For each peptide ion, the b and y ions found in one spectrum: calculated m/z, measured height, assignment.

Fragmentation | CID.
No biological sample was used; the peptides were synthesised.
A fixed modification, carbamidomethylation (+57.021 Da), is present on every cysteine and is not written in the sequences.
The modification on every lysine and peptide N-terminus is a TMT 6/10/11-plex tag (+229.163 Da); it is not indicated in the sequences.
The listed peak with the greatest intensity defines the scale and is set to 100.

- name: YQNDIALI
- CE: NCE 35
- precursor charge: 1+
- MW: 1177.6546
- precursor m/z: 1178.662
n, mass/charge, relative abundance, annotation
1, 393.234, 2, b1
2, 521.292, 5, b2
3, 635.335, 5, b3
4, 750.362, 76, b4
5, 863.446, 46, b5
6, 934.483, 74, b6
7, 1047.567, 100, b7

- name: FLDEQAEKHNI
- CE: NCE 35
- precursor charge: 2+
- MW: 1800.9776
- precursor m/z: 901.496
n, mass/charge, relative abundance, annotation
1, 377.239, 7, b1
2, 383.204, 3, y3
3, 490.323, 6, b2
4, 605.350, 56, b3
5, 656.838, 2, y9²⁺
6, 710.398, 19, b8²⁺
7, 713.380, 2, y10²⁺
8, 734.392, 15, b4
9, 740.462, 18, y4
10, 778.927, 49, b9²⁺
11, 835.949, 100, b10²⁺
12, 862.451, 11, b5
13, 869.504, 25, y5
14, 933.488, 8, b6
15, 940.541, 9, y6
16, 1062.531, 17, b7
17, 1068.600, 9, y7
18, 1197.642, 40, y8
19, 1312.669, 9, y9
20, 1419.788, 8, b8
21, 1425.754, 8, y10

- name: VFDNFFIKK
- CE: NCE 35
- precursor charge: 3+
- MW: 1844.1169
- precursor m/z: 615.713
n, mass/charge, relative abundance, annotation
1, 188.642, 1, y1²⁺
2, 329.239, 11, b1
3, 367.270, 6, y2²⁺
4, 376.276, 14, y1
5, 423.812, 8, y3²⁺
6, 476.307, 4, b2
7, 497.347, 14, y4²⁺
8, 570.881, 7, y5²⁺
9, 591.334, 57, b3
10, 627.902, 100, y6²⁺
11, 685.416, 11, y7²⁺
12, 705.377, 9, b4
13, 733.534, 11, y2
14, 735.431, 20, b8²⁺
15, 758.950, 57, y8²⁺
16, 846.618, 100, y3
17, 852.445, 10, b5
18, 993.686, 3, y4
19, 999.514, 6, b6
20, 1112.598, 3, b7

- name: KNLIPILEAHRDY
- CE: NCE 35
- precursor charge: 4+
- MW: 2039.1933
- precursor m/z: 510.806
n, mass/charge, relative abundance, annotation
1, 182.081, 2, y1
2, 294.218, 1, b1²⁺
3, 295.638, 7, y4²⁺
4, 297.108, 1, y2
5, 331.156, 18, y5²⁺
6, 351.239, 5, b2²⁺
7, 395.678, 3, y6²⁺
8, 407.781, 24, b3²⁺
9, 452.220, 13, y7²⁺
10, 453.209, 8, y3
11, 464.323, 73, b4²⁺
12, 485.265, 1, y12³⁺
13, 557.288, 6, y9²⁺
14, 569.392, 100, b6²⁺
15, 582.038, 4, b11³⁺
16, 590.268, 15, y4
17, 620.380, 7, b12³⁺
18, 625.934, 40, b7²⁺
19, 661.305, 18, y5
20, 670.372, 1, y11²⁺
21, 690.455, 25, b8²⁺
22, 725.974, 8, b9²⁺
23, 790.348, 13, y6
24, 903.432, 7, y7
25, 927.639, 2, b4
26, 1016.516, 1, y8

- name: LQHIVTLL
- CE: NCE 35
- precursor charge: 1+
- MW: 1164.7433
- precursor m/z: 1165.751
n, mass/charge, relative abundance, annotation
1, 343.254, 2, b1
2, 471.313, 17, b2
3, 608.372, 44, b3
4, 695.445, 3, y6
5, 721.456, 83, b4
6, 820.524, 93, b5
7, 823.504, 2, y7
8, 921.572, 55, b6
9, 1034.656, 100, b7

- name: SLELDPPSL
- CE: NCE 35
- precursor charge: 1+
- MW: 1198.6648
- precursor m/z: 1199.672
n, mass/charge, relative abundance, annotation
1, 413.239, 1, y4
2, 559.329, 5, b3
3, 672.413, 4, b4
4, 787.440, 100, b5
5, 884.493, 1, b6
6, 1068.578, 2, b8